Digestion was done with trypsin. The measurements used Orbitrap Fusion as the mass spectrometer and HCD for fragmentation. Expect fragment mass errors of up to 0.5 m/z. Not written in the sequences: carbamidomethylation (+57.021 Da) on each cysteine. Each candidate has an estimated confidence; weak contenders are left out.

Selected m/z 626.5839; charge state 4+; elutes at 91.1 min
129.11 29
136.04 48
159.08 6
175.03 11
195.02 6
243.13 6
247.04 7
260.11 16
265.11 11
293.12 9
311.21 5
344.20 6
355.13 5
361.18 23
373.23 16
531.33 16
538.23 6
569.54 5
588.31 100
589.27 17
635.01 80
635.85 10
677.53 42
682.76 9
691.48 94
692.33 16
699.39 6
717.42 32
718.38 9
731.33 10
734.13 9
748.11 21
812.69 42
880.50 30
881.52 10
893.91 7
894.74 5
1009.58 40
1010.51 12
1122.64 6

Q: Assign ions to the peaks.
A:
175.03: y1 +R
361.18: y2 +W
531.33: y4 +GI
588.31: y5 +G
717.42: y6 +E
880.50: y7 +Y
1009.58: y8 +E
260.11: b2 +MK
373.23: b3 +I
731.33: b7
635.01: b12++
691.48: b13++ +I
748.11: b14++ +I
812.69: b15++ +E
893.91: b16++ +Y
677.53: b19+++ +EGG
344.20: y2-NH3
699.39: y6-H2O
243.13: b2-NH3
355.13: b3-H2O
136.04: immonium Y
159.08: immonium W
589.27: y5 M+1
718.38: y6 M+1
881.52: y7 M+1
1010.51: y8 M+1

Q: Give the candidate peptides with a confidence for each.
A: MKISGVDIRPGNIIEYEGGIWR
Posterior probability: 0.99

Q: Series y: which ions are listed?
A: y1, y2, y4, y5, y6, y7 and y8.

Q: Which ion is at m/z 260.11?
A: The ion observed at m/z 260.11 is b2. It represents the first 2 residues (MK), charge 1+.

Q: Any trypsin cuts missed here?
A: After K2; 1 in total.

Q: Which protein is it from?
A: Elongation factor P (efp, A0A7Y7UQF8, Sphingomonas sanguinis), residues 1 to 22.